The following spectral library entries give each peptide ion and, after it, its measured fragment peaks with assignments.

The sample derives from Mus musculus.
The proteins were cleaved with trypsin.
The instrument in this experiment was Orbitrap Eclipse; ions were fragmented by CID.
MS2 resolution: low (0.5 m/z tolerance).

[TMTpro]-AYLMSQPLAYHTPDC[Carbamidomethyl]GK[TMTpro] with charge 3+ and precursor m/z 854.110
376.25|5 [b1+]
402.15|4
491.41|4
508.29|5 [y2+]
539.21|9 [b2+]
548.29|6
550.81|11
559.74|5
640.32|7 [b9++]
641.19|6
652.43|10 [b3+]
668.32|24 [y3+]
676.73|5 [y9++]
722.01|4 [b10++]
776.26|5
781.95|18
783.24|11 [y4+ or b4+]
790.33|29 [b11++]
791.06|10
818.00|5
819.09|35
826.88|7
832.19|11 [b12-H2O++]
839.58|7
841.09|45 [b12++]
842.09|9
848.28|4 [prec-H2O+++]
870.39|5 [b5+]
877.88|3
879.33|5
880.47|100 [y5+]
881.53|8 [y5+ isotope]
889.37|4
938.10|9 [b14-H2O++]
946.11|4 [y14-H2O++]
946.93|13 [b14++]
954.76|6
980.49|12 [b6-H2O+]
981.46|28 [y6+]
982.45|8 [y6+ isotope]
998.60|37 [b6+]
999.53|7 [b6+ isotope]
1084.06|5 [y16-H2O++]
1084.81|4
1093.07|10 [y16++]
1100.48|4 [y7-H2O+]
1118.63|12 [y7+]
1119.54|5 [y7+ isotope]
1165.97|5
1191.77|29
1193.45|15
1194.39|15
1200.08|13
1200.90|17
1202.03|17
1202.73|18
1203.54|27
1208.73|8 [b8+]
1279.76|14 [b9+]
1280.68|7 [b9+ isotope]
1281.62|8 [y8+]
1352.78|4 [y9+]
1442.84|23 [b10+]
1443.85|6 [b10+ isotope]
Match confidence: very high

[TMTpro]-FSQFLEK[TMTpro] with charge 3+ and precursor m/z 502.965
243.21|3
281.60|6
290.73|5 [y2++]
338.58|2
347.33|15 [y3++]
372.81|2
388.39|2
390.04|2
394.03|1
404.27|2
407.92|28 [b4++]
411.31|2
420.87|8 [y4++]
436.62|2
446.17|1
450.35|4
451.34|46 [y1+]
452.36|8
453.58|4
455.84|2
457.30|1
459.35|1
463.44|3
464.38|100 [b5++]
465.72|1
467.38|10
468.86|2
472.07|2
475.14|2
482.44|1
485.12|4 [y5++]
486.33|2
491.14|3
494.11|4
496.89|1
520.18|6
528.88|49
562.29|3
579.33|3
580.49|61 [y2+]
667.46|12 [b3+]
675.74|1
676.81|1
693.68|6 [y3+]
722.82|4
813.38|1
814.66|31 [b4+]
906.36|2
927.52|4 [b5+]
928.56|1 [b5+ isotope]
Match confidence: very high

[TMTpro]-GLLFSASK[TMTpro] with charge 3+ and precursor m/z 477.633
260.78|4
269.76|2
296.27|8
303.36|2
305.27|6
339.73|13 [y4-H2O++]
340.42|3
348.86|8 [y4++]
365.34|8
368.32|13 [b4++]
373.55|2
376.05|2
384.97|2
392.15|2
397.80|2
401.04|4
402.88|15 [b5-H2O++]
406.32|10
411.94|22 [b5++]
413.33|7
414.50|2
422.14|2
425.27|3
433.21|3
434.26|4
435.30|4
438.41|100 [b6-H2O++]
440.05|3
442.27|41
442.95|5
447.39|46 [a2+ or b6++]
449.23|8
450.24|3
451.35|41 [y1+]
452.46|3 [y1+ isotope]
454.29|2
456.18|2
459.38|4
463.60|3
465.71|41
468.83|6
471.67|48 [prec-H2O+++]
481.93|3
490.21|3
491.02|39 [b7++]
537.50|5
538.35|57 [y2+]
539.31|7 [y2+ isotope]
548.29|2
588.45|17 [b3+]
591.26|4
609.56|8 [y3+]
630.34|2
635.41|2
637.61|2
638.52|4
673.01|4
678.41|4
696.47|2 [y4+]
729.57|2
735.54|18 [b4+]
804.52|3 [b5-H2O+]
822.63|8 [b5+]
869.49|2
Match confidence: very high

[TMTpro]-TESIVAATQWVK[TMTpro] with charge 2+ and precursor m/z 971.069
406.29|9 [b1+]
451.30|83 [y1+]
535.28|15 [b2+]
550.37|35 [y2+]
622.41|21 [b3+]
707.43|13 [a4+]
717.53|8 [b4-H2O+]
735.39|58 [b4+]
736.47|75 [y3+]
737.61|18 [y3+ isotope]
834.54|77 [b5+]
835.80|10
847.63|14
862.41|14
864.34|23
905.52|73 [b6+]
906.49|16 [b6+ isotope]
948.17|22
949.15|18
955.06|9
962.15|18 [prec-H2O++]
976.58|16 [b7+]
1030.66|8
1036.58|39 [y6+]
1037.39|8 [y6+ isotope]
1040.80|11
1059.64|14 [b8-H2O+]
1073.70|9
1077.69|39 [b8+]
1078.67|16 [b8+ isotope]
1079.59|13
1094.72|13
1107.90|89 [y7+]
1111.77|26
1187.76|29 [b9-H2O+]
1188.59|10 [b9-H2O+ isotope]
1205.72|47 [b9+]
1206.72|80 [y8+]
1207.69|16 [y8+ isotope]
1240.66|11
1242.37|14
1319.73|8 [y9+]
1388.82|8 [y10-H2O+]
1391.81|57 [b10+]
1392.97|12 [b10+ isotope]
1406.94|28 [y10+]
1407.91|9 [y10+ isotope]
1472.96|8
1490.83|100 [b11+]
1491.83|10 [b11+ isotope]
1523.45|8
1535.87|18 [y11+]
1636.93|9
1708.98|8
1712.15|15
1779.95|17
1780.96|45
1781.86|13
1782.70|11
1783.31|9
1783.97|33
1784.96|25
1786.04|56
1787.10|38
Match confidence: very high

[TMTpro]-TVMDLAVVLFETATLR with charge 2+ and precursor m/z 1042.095
406.21|4 [b1+]
451.42|4
468.37|4
487.26|8 [b2-H2O+]
505.26|13 [b2+]
517.82|5
561.50|12 [y5+]
567.38|8
636.29|8 [b3+]
690.12|4
698.00|7
751.47|71 [b4+]
837.40|7 [y7+]
864.34|10 [b5+]
865.08|5
934.81|6
935.45|41 [b6+]
950.53|30 [y8+]
976.95|8
985.64|4
1004.13|10
1007.88|7
1011.05|10
1020.10|13
1021.13|6
1022.34|8
1049.59|16 [y9+]
1091.69|6
1120.39|4
1133.69|36 [b8+]
1138.34|4
1148.69|15 [y10+]
1149.66|9 [y10+ isotope]
1151.05|12
1157.90|4
1167.88|4
1201.82|5 [y11-H2O+]
1219.80|30 [y11+]
1246.78|13 [b9+]
1255.38|5
1300.15|4
1332.85|100 [y12+]
1333.85|12 [y12+ isotope]
1360.26|4
1383.42|4
1393.90|5 [b10+]
1447.77|22 [y13+]
1448.64|5 [y13+ isotope]
1449.74|5
1578.83|37 [y14+]
1579.74|9 [y14+ isotope]
1677.92|24 [y15+]
1678.97|12 [y15+ isotope]
1779.10|10
1853.90|7
1910.07|5
1922.06|14
1923.00|42
1924.21|9
1925.12|9
1926.13|12
1927.14|25
1928.08|25
1929.07|28
Match confidence: very high